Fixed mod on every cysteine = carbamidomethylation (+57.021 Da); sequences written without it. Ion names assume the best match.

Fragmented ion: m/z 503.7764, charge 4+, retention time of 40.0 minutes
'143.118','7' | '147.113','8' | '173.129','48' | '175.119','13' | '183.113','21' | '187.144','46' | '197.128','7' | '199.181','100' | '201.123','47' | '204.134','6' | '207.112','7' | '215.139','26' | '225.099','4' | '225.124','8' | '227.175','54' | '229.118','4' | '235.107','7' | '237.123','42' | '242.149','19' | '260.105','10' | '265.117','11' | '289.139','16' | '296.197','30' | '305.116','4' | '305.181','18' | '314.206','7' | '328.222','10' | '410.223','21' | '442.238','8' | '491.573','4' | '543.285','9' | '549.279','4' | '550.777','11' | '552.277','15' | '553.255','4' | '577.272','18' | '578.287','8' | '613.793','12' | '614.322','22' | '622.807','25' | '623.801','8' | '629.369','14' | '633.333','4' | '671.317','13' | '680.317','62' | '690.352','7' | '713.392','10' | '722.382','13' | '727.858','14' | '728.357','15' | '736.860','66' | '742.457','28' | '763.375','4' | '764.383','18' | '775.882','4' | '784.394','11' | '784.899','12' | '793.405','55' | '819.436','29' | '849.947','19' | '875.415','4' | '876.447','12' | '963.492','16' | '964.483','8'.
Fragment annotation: 147.113 = y1, 173.129 = a2, 183.113 = b2-H2O, 187.144 = internal TL-CO, 197.128 = internal TL-H2O, 199.181 = internal LL-CO, 201.123 = b2, 204.134 = y2, 215.139 = internal TL, 225.099 = internal SH, 227.175 = internal LL, 229.118 = internal LD, 296.197 = b3-H2O, 305.181 = y3, 314.206 = b3, 328.222 = internal TLL, 442.238 = y4, 491.573 = y14³⁺, 543.285 = y5, 550.777 = y10²⁺, 613.793 = y12-H2O²⁺, 614.322 = y6, 622.807 = y12²⁺, 671.317 = y13-H2O²⁺, 680.317 = y13²⁺, 713.392 = y7, 727.858 = y14-H2O²⁺, 728.357 = y14-NH3²⁺, 736.860 = y14²⁺, 784.394 = y15-H2O²⁺, 784.899 = y15-NH3²⁺, 793.405 = y15²⁺, 849.947 = y16²⁺, 876.447 = y8, 963.492 = y9
Assignment: VTLLLLDGSHSYVATHTGK
P(correct): 99%
Elemental formula: C90H146N24O28
Calculated monoisotopic mass: 2011.0738 Da
Bond coverage: 16 of 18
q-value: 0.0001
Protein: Fatty acid synthase (PSYICH_LOCUS15116, A0A9P0DBQ1)
Residues: 2213-2231
Protein's organism: Psylliodes chrysocephalus
Measured neutral mass: 2011.076 Da

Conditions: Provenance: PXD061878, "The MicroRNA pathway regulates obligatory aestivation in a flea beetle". The sample was prepared from Psylliodes chrysocephalus. Sample details: material: whole body, adult females (pool of 4). The peptides result from digestion with trypsin. The peptide ions were fragmented by HCD; the mass spectrometer was Q Exactive.